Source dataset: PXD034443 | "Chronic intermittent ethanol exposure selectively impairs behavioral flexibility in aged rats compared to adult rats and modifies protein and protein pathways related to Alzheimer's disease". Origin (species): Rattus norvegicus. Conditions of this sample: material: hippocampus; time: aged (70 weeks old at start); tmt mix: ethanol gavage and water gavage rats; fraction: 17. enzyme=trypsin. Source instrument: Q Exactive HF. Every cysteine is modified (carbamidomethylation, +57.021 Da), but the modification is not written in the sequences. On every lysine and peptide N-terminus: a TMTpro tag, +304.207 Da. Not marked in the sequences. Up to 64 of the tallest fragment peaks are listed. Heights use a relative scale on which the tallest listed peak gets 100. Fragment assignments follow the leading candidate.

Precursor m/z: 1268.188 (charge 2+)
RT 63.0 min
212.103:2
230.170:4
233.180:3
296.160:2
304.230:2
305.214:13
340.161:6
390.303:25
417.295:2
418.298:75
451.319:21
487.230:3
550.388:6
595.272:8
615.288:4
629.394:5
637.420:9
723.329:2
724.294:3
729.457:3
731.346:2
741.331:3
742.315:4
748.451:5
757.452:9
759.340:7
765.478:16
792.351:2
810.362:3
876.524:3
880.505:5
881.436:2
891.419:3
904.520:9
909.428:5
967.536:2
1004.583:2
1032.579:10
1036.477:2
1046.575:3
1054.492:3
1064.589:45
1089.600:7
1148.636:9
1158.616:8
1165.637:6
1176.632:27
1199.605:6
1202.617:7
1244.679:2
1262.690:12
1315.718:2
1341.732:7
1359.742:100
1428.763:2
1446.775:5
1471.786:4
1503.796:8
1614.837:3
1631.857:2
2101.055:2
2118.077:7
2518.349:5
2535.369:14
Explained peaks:
451.32	y1
550.39	y2
637.42	y3
765.48	y4
880.51	y5
967.54	y6
1064.59	y7
1165.64	y8
1262.69	y9
1359.74	y10
1446.78	y11
1503.80	y12
1631.86	y13
2118.08	y17
418.30	b1
629.39	b3
757.45	b4
904.52	b5
1032.58	b6
1089.60	b7
1176.63	b8
1471.79	b11
748.45	y4-NH3
1046.58	y7-H2O
1244.68	y9-H2O
1341.73	y10-H2O
1428.76	y11-H2O
1614.84	y13-NH3
2101.06	y17-NH3
1158.62	b8-H2O
390.30	a1
729.46	a4
876.52	a5
1004.58	a6
1148.64	a8
2535.37	precursor
212.10	int(PN)
296.16	int(PPT)
340.16	int(PNQ)
487.23	int(PNQF)
595.27	int(PPTPSD)
615.29	int(PNQFQ)
305.21	whole tag
Candidate peptides: {"IPNQFQGSPPTPSDQSVK": "confident, 99%"}
Modifications: only the fixed ones; Molecular formula: C100[13C]14H181N25[15N]4O35; Source protein: Heme-binding protein 1 (Hebp1, A0A9K3Y6Z3); Measured neutral mass: 2534.361 Da; Residues whose order the peaks leave open: P2-N3